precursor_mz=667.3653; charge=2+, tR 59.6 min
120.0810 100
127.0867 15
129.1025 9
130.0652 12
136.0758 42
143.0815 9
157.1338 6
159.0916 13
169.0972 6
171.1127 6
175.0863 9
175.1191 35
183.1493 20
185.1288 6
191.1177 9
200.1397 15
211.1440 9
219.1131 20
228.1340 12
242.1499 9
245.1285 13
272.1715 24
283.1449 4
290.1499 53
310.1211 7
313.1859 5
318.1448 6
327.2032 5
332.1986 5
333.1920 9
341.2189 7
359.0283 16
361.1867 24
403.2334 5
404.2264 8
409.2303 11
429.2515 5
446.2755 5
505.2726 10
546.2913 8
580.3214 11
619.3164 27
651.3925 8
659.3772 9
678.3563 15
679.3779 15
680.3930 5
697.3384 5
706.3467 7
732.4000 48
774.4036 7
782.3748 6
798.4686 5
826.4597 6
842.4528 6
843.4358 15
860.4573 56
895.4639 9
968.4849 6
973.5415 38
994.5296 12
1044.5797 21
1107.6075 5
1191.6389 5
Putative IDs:
  AAFALQLNTSAAR (99%)
Modifications: none; Calculated mass: 1332.7150 Da; Bonds covered: 9 of 12; Species: Salpingoeca rosetta
Explained peaks: 120.0810 F immonium; 143.0815 b2; 157.1338 int(AL-CO); 175.1191 y1; 185.1288 int(AL); 191.1177 int(AF-CO); 200.1397 int(LN-CO); 219.1131 int(AF); 228.1340 int(LN); 242.1499 int(LQ); 290.1499 b3; 313.1859 int(ALQ); 332.1986 int(FAL); 333.1920 a4; 361.1867 b4; 403.2334 int(AFAL); 404.2264 y4; 505.2726 y5; 619.3164 y6; 732.4000 y7; 842.4528 y8-H2O; 843.4358 y8-NH3; 860.4573 y8; 973.5415 y9; 1044.5797 y10; 1191.6389 y11

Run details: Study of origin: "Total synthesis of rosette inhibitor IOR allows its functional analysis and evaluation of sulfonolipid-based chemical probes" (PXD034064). Enzyme: trypsin.